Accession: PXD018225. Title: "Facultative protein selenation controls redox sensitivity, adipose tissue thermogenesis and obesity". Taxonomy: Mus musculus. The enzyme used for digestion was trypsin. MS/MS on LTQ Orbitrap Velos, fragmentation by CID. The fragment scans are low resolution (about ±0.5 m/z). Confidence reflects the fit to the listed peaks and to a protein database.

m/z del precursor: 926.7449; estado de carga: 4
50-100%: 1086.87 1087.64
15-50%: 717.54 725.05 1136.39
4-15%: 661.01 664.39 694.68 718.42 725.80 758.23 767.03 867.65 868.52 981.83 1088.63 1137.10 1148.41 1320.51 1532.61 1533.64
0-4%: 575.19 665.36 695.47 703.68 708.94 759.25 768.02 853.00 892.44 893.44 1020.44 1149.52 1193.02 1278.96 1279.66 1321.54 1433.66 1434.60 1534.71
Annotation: {"y13 2+": 867.65, "y17 2+": 1086.87, "y17 3+": 725.05, "y18 2+ +V": 1136.39, "y21 2+ +N[+0.9840]GI": 1278.96, "b4": 664.39, "b5 +C[+125.0477]": 892.44, "b6 +Q": 1020.44, "b7 +Q": 1148.41, "b9 +N[+0.9840]G": 1320.51, "b9 2+": 661.01, "b10 +I": 1433.66, "b10 2+": 717.54, "b11 +V": 1532.61, "y18 3+ or b11-H2O 2+": 758.23, "b4 13C": 665.36, "b5 13C": 893.44, "b7 13C": 1149.52, "b9 13C": 1321.54, "b10 13C": 1434.60}
First choice: [+229.1629]-YASIC[+125.0477]QQN[+0.9840]GIVPIVEPEILPDGDHDLK[+229.1629]R (0.60) or [+229.1629]-YASIC[+125.0477]QQ[+0.9840]NGIVPIVEPEILPDGDHDLK[+229.1629]R (0.20) or other (0.20)